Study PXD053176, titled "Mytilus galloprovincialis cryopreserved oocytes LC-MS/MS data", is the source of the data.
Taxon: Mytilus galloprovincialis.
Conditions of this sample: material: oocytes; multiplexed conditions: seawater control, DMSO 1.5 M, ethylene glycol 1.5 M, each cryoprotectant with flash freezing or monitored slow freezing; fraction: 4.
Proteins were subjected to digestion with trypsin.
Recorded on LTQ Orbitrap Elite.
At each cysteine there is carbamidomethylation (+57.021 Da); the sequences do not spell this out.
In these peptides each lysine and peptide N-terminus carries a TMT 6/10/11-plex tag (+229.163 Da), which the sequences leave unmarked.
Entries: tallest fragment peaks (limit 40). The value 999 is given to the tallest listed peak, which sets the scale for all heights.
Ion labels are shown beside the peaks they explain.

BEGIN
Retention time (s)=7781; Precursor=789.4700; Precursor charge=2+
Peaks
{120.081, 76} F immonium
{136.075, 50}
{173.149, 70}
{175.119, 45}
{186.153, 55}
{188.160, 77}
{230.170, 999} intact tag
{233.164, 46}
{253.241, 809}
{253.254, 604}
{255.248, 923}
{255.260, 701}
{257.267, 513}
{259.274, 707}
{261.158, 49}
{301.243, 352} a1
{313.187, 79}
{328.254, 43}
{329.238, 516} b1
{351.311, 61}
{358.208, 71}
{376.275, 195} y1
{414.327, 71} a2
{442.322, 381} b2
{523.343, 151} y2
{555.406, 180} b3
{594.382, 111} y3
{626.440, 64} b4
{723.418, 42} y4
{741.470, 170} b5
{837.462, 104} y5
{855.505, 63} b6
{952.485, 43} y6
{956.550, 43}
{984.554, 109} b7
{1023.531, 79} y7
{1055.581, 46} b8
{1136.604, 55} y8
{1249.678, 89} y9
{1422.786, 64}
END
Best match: VLLADNEAFK, 99%
Modified residues: only the fixed ones
Molecular formula: C67[13C]8H122N14[15N]2O20
Precursor error: +1.5 ppm
Protein's organism: Mytilus galloprovincialis
Measured neutral mass: 1576.925 Da
Order taken from the database: none